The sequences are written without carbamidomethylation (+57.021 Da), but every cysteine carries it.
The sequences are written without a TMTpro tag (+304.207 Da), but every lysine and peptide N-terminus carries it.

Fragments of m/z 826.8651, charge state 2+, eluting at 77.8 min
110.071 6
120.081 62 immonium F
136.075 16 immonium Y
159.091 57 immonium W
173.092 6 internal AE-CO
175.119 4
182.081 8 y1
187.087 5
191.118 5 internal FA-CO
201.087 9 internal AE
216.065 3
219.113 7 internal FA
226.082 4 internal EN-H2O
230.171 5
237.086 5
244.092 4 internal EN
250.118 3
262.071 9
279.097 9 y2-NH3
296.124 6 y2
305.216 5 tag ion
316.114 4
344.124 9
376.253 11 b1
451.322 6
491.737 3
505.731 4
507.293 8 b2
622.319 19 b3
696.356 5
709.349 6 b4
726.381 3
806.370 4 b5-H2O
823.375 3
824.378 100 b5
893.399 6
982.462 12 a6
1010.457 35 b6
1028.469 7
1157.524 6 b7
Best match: AMDSDWFAENY
Estimated confidence: 99%
Elemental formula: C68[13C]7H102N14[15N]2O24S | Calculated monoisotopic mass: 1651.7149 Da | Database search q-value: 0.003 | Protein's organism: Homo sapiens | Precursor neutral mass: 1651.716 Da | Order not shown by the fragments: A8-E9

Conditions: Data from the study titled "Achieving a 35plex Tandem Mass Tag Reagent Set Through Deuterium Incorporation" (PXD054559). Derived from Homo sapiens. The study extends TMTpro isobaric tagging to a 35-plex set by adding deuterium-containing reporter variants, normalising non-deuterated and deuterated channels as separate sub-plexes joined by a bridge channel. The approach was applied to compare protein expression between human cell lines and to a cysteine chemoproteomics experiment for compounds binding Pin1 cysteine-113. Recorded for this sample: material: cells. Protein digestion was performed with trypsin. Ions fragmented via HCD.